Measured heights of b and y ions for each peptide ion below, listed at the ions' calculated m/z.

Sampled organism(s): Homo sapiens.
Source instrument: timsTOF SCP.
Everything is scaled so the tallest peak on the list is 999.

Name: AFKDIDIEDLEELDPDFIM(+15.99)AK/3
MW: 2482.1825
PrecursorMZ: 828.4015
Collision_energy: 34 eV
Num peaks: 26
365.185 574 y3
419.212 999 y7++
476.726 513 y8++
524.253 50 b9++
575.319 386 b5
580.795 839 b10++
625.338 237 y5
645.317 469 b11++
662.310 568 y11++
690.346 403 b6
709.838 596 b12++
718.853 337 y12++
740.365 309 y6
766.380 773 b13++
803.430 353 b7
823.893 994 b14++
837.417 552 y7
840.887 513 y14++
932.472 475 b8
952.444 281 y8
954.943 50 y16++
1047.499 281 b9
1065.529 50 y9
1194.571 188 y10
1289.626 188 b11
1418.669 260 b12

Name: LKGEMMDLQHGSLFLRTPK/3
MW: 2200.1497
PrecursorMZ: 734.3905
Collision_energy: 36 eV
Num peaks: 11
345.213 527 y3
428.250 999 b4
559.291 370 b5
592.284 555 b10++
614.398 740 y5
761.467 611 y6
805.358 592 b7
874.551 805 y7
951.982 703 y16++
980.493 833 y17++
1283.722 509 y11

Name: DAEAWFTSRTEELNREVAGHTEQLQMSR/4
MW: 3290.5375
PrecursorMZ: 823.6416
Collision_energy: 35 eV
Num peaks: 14
387.151 227 b4
393.191 828 y3
496.745 999 y8++
521.250 349 y4
573.230 503 b5
593.785 690 y10++
634.334 739 y5
743.359 853 y13++
762.393 252 y6
825.873 366 b14++
891.435 479 y7
992.483 235 y8
999.495 788 y17++
1150.538 552 b20++

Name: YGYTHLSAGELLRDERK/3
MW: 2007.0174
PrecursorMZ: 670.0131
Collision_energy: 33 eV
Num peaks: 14
303.214 330 y2
432.257 747 y3
547.283 808 y4
622.262 391 b5
637.347 947 y11++
693.889 573 y12++
735.346 704 b6
762.418 999 y13++
788.891 764 b14++
812.942 686 y14++
893.415 678 b8
929.553 400 y7
931.463 712 b16++
1192.563 712 b11

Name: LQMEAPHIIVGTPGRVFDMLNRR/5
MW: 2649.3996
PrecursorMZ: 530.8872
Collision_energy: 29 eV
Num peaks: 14
331.220 427 y2
345.197 886 y5++
373.190 486 b3
525.779 561 y8++
566.813 837 b10++
573.270 394 b5
603.830 999 y9++
680.867 561 y11++
689.388 642 y5
759.902 707 y13++
800.935 464 b15++
809.436 605 y14++
865.978 578 y15++
922.520 513 y16++

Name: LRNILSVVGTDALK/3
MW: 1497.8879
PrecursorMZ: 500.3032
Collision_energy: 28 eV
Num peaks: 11
446.261 860 y4
448.290 532 b8++
497.319 786 b4
547.309 729 y5
604.330 999 y6
610.404 540 b5
697.436 508 b6
703.398 393 y7
796.504 295 b7
802.467 999 y8
889.499 704 y9

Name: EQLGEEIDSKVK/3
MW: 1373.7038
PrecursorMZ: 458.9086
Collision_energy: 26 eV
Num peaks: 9
288.671 920 y5++
409.735 614 y7++
461.308 599 y4
559.309 621 y10++
576.335 999 y5
686.299 378 b6
689.419 471 y6
818.462 557 y7
1004.526 357 y9

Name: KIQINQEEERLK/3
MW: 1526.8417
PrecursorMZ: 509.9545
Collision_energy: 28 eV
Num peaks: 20
260.197 191 y2
299.190 541 b5++
337.695 605 y5++
370.245 378 b3
416.298 538 y3
466.246 478 y7++
483.329 406 b4
523.267 732 y8++
545.341 434 y4
579.809 621 y9++
597.372 378 b5
634.833 334 b10++
643.839 466 y10++
674.383 999 y5
691.375 434 b11++
700.381 430 y11++
725.430 290 b6
803.426 426 y6
931.484 251 y7
1045.527 275 y8